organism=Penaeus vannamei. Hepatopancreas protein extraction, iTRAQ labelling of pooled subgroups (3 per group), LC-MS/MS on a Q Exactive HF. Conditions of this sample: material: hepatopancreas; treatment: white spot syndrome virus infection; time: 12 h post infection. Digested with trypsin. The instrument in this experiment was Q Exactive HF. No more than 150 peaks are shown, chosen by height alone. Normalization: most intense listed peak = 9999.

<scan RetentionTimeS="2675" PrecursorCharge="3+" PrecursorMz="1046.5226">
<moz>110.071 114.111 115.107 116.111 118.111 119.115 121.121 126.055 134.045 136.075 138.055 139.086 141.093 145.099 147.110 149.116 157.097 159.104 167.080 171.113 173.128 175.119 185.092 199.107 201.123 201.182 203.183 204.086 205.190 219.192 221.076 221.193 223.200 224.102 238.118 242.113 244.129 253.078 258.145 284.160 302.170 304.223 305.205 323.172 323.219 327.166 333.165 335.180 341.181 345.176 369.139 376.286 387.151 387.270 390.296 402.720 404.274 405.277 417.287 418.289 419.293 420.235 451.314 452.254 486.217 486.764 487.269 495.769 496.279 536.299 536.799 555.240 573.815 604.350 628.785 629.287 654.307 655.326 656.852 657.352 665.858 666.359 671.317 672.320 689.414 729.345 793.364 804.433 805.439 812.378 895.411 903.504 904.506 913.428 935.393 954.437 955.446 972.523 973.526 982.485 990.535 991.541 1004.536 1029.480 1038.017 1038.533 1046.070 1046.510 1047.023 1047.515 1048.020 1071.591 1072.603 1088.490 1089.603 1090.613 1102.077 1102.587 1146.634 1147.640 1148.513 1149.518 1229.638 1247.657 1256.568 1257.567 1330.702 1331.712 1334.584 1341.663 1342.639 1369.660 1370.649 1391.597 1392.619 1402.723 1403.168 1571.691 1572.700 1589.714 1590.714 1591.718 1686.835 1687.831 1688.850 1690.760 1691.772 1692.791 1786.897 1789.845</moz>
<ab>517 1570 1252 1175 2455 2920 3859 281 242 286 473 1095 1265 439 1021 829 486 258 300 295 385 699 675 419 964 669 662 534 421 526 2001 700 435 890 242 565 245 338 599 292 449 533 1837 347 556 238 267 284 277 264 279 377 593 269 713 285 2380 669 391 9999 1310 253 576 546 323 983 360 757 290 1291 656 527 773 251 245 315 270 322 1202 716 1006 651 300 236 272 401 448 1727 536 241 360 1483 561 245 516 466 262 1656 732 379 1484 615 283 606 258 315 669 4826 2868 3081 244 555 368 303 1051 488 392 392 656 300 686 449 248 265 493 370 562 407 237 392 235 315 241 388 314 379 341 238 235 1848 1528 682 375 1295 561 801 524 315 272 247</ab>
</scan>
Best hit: [iTRAQ8plex]-LPSSDVSVGTTVTPTGWGRPSDSASGISD [99%]
Calculated monoisotopic mass: 3136.5467 Da | Intensity explained: 48% | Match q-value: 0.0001 | Measured neutral mass: 3136.546 Da | Termini: one end was not made by the enzyme | Stretches of unproven order: P2-S4, P14-T15, G18-R19, P20-G26
What each peak is:
134.045 y1
221.076 y2
935.393 y10
1148.513 y12
1334.584 y13
1391.597 y14
1589.714 y16
1690.760 y17
1789.845 y18
895.411 y18 2+
418.289 b1
689.414 b4
804.433 b5
903.504 b6
990.535 b7
1089.603 b8
1146.634 b9
1247.657 b10
1102.077 b19 2+
1402.723 b26 2+
1571.691 y16-H2O
972.523 b7-H2O
1071.591 b8-H2O
1229.638 b10-H2O
1330.702 b11-H2O
390.296 a1
244.129 int. SVG
258.145 int. VGT
284.160 int. TTV-H2O
302.170 int. TTV
345.176 int. SVGT
387.151 int. PSSD
486.217 int. PSSDV
655.326 int. PTGWGR
114.111 reporter
115.107 reporter
116.111 reporter
118.111 reporter
119.115 reporter
121.121 reporter
419.293 b1 iso1
805.439 b5 iso1
904.506 b6 iso1
973.526 b7-H2O iso1
991.541 b7 iso1
1072.603 b8-H2O iso1
1090.613 b8 iso1
1102.587 b19 2+ iso1
1147.640 b9 iso1
1149.518 y12 iso1
1331.712 b11-H2O iso1
1572.700 y16-H2O iso1
1590.714 y16 iso1
1591.718 y16 iso2
1691.772 y17 iso1